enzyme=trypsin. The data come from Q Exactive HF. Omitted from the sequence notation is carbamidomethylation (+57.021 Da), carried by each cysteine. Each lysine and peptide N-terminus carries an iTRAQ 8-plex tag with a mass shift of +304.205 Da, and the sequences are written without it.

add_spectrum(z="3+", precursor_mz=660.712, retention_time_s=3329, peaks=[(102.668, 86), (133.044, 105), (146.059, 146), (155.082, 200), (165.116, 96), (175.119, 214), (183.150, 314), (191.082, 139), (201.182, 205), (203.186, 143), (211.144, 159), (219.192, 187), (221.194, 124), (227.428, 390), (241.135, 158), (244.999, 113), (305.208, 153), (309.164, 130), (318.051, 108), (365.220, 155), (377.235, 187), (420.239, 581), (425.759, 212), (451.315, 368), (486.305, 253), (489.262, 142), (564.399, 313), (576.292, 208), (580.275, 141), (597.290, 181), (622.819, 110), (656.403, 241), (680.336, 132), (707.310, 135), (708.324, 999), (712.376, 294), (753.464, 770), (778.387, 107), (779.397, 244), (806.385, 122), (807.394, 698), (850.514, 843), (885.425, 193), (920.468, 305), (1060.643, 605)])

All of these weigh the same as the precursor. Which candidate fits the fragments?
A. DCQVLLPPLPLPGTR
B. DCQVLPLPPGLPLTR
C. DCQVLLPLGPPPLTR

B
How many b and y ions match? 11 for A, 13 for B and 10 for C.

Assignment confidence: high, 99%
Fragment matches: immonium C(cam) at 133.044, int PG at 155.082, y1 at 175.119, int LP-CO at 183.150, int LP at 211.144, int LPPG at 365.220, y7++ at 377.235, b1 at 420.239, y8++ at 425.759, y4 at 486.305, b2 at 580.275, y6 at 656.403, a3 at 680.336, b3 at 708.324, y7 at 753.464, a4 at 779.397, b4 at 807.394, y8 at 850.514, b5 at 920.468, y10 at 1060.643